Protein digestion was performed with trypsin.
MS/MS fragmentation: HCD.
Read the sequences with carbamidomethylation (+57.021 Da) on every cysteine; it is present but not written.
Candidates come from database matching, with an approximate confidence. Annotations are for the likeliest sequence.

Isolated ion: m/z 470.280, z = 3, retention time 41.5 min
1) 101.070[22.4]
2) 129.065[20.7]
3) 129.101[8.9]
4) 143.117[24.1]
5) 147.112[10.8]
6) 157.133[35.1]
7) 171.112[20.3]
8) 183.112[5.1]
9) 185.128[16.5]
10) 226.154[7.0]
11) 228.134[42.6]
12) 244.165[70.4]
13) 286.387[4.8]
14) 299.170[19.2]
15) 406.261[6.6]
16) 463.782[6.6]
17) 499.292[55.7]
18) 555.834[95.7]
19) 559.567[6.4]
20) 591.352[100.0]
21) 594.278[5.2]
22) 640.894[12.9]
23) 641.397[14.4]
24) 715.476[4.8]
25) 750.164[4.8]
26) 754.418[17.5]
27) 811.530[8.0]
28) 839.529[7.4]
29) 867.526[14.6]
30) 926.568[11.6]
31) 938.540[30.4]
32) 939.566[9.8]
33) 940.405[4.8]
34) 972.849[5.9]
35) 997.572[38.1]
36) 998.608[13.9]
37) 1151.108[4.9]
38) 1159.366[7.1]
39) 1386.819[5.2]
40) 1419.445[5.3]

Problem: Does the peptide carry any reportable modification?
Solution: Negative.

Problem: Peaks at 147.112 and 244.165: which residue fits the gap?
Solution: The residue mass of proline (P) is 97.053, which matches the gap of 97.053.

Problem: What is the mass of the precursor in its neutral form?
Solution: (m/z − 1.00728) × 3 = 1407.818 Da.

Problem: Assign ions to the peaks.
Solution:
y1: 147.11
y2: 244.17
y8^2: 406.26
y10: 997.57
y10^2: 499.29
y11^2: 555.83
y12^2: 591.35
y13^2: 640.89
b2: 129.07
b3: 228.13
b4: 299.17
b10: 938.54
y1-H2O: 129.10
y2-H2O: 226.15
a2: 101.07
internal AV-CO: 143.12
internal AI-CO: 157.13
internal AV: 171.11
internal AI: 185.13
y13^2 M+1: 641.40

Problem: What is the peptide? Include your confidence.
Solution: GAVAIADAIRGGLPK
Match probability: 99%